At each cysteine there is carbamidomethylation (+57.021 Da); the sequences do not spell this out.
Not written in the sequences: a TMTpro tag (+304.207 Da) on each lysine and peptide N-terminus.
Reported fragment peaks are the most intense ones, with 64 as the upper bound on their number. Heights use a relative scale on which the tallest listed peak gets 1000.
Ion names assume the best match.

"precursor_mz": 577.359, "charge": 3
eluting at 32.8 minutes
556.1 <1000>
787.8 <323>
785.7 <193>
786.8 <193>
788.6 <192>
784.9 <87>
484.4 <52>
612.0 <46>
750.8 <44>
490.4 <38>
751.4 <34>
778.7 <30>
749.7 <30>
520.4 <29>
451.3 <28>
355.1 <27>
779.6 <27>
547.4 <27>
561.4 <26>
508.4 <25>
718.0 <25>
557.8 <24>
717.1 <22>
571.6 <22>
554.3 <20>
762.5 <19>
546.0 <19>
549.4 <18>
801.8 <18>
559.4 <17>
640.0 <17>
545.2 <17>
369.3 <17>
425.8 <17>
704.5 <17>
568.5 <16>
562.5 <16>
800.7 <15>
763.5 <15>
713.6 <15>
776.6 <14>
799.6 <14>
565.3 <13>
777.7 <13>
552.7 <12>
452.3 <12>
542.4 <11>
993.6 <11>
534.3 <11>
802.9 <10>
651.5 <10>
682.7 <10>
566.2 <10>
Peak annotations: 451.3 = y(1); 508.4 = y(2); 751.4 = y(4); 547.4 = b(4)^2; 612.0 = b(5)^2; 571.6 = parent-H2O^3
Putative peptide: KLENEGK
Reliability: fairly high, 90%
Competing matches: none close
Theoretical neutral mass: 1729.0556 Da; From protein: Transcription elongation factor A protein-like 4 (TCEAL4, Q96EI5); Residues: 40-46

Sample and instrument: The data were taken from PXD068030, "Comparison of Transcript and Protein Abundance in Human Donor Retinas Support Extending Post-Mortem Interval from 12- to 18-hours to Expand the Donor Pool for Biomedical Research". The biological material was derived from Homo sapiens. The sample: material: retina (macular punch inferior to fovea); mixed in multiplex: post-mortem interval 12 h and 18 h, 7 donors; fraction: high pH fraction 25% acetonitrile. Enzyme: trypsin. MS2 spectra: CID, acquired on Orbitrap Eclipse. Low-resolution MS/MS; allow 0.5 m/z on fragment masses.